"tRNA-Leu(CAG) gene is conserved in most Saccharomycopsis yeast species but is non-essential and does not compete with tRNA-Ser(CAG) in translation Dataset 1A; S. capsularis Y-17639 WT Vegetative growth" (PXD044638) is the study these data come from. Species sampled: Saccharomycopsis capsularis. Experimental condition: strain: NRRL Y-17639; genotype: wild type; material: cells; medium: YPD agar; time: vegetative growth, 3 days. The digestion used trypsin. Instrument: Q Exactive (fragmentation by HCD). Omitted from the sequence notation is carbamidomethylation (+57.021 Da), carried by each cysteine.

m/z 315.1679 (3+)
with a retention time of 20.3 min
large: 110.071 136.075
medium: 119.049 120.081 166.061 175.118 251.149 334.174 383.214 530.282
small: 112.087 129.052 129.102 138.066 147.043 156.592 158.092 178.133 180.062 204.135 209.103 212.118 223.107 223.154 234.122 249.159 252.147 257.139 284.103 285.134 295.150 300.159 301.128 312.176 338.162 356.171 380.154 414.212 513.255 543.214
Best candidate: YIHFAHR - 0.99
PTMs: none
Precursor error: -0.6 ppm
Matched intensity: 78%
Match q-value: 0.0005
Order not fixed by the main ion series: Y1-I2
Marked peaks:
- H immonium, 110.071
- R-NH3 immonium, 112.087
- F immonium, 120.081
- Y immonium, 136.075
- y_2 2+, 156.592
- y_1-NH3, 158.092
- y_1, 175.118
- internal AH, 209.103
- internal IH-CO, 223.154
- a_2, 249.159
- internal IH, 251.149
- internal HF-CO, 257.139
- internal HF, 285.134
- y_2-NH3, 295.150
- y_2, 312.176
- y_5 2+, 334.174
- internal HFA, 356.171
- y_3, 383.214
- b_3, 414.212
- y_4-NH3, 513.255
- y_4, 530.282